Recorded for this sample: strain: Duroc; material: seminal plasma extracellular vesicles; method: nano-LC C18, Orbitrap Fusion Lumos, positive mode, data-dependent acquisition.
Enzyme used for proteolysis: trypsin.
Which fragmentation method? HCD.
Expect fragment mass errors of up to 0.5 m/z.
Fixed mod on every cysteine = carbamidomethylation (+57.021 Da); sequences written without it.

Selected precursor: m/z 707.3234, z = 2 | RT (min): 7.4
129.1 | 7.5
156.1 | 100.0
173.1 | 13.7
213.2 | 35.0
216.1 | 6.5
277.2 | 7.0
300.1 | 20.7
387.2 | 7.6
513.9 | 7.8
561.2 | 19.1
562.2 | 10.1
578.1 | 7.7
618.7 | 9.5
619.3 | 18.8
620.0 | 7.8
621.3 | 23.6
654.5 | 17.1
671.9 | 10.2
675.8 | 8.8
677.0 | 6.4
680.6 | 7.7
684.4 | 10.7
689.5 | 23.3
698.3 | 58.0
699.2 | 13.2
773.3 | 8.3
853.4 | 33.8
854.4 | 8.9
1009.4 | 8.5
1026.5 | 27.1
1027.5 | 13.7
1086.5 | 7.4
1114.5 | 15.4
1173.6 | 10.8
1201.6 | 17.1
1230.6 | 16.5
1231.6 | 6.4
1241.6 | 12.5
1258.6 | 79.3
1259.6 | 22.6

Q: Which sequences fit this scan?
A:
- ATSQPRPDSSSSGH (prob. 0.99)

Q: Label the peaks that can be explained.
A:
y1 156.1
b2 173.1
y2 213.2
y3 300.1
y4 387.2
y10++ 513.9
y6 561.2
y11++ 578.1
y13++ 671.9
prec-H2O++ 698.3
y8 773.3
b8 853.4
b8 isotope 854.4
y10-NH3 or b10-H2O 1009.4
y10 1026.5
b10 1027.5
a11 1086.5
b11 1114.5
b12 1201.6
a13 1230.6
y12 1241.6
b13 1258.6
b13 isotope 1259.6

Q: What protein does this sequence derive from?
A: Protein tweety homolog (A0A4X1TMB8), residues 551 to 564 (other genes whose proteins hold it: 2).

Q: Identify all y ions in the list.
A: y1, y2, y3, y4, y6, y8, y10, y11, y12 and y13.

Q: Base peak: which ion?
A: You are looking at y1 at m/z 156.1, which corresponds to the last residue (H), charge 1+.